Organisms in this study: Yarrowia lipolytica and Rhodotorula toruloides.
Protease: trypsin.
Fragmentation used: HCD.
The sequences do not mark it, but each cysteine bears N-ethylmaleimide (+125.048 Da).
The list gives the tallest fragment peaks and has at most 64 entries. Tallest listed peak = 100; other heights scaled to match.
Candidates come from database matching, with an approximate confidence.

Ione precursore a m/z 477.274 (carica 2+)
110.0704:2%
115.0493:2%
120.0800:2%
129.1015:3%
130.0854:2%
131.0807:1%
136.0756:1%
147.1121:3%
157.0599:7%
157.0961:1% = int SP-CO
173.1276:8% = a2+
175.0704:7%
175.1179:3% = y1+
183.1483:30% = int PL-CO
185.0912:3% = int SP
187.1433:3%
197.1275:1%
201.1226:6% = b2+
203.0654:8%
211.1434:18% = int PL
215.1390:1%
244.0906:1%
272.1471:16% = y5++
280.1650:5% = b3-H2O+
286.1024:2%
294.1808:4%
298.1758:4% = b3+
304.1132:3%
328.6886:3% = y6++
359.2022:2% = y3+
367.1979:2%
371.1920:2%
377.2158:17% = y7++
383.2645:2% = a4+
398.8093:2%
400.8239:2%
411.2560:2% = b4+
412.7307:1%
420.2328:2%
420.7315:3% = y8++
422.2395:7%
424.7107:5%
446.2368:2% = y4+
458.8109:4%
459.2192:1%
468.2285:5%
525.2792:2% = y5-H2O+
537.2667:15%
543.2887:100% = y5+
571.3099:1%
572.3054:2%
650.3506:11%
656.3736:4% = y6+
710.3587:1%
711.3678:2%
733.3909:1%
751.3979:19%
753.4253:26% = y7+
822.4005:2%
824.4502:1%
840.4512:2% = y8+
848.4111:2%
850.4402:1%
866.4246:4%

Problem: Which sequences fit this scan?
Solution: LSPLPSPSR, very strong
Likely also present: SDTLDGAFK, charge 2, m/z 477.23; its peaks: y1+ 147.11, b2+ 203.07, y2+ 294.18, b3+ 304.11, y4+ 422.24, y5+ 537.27, y6+ 650.35, y7+ 751.40, y8+ 866.42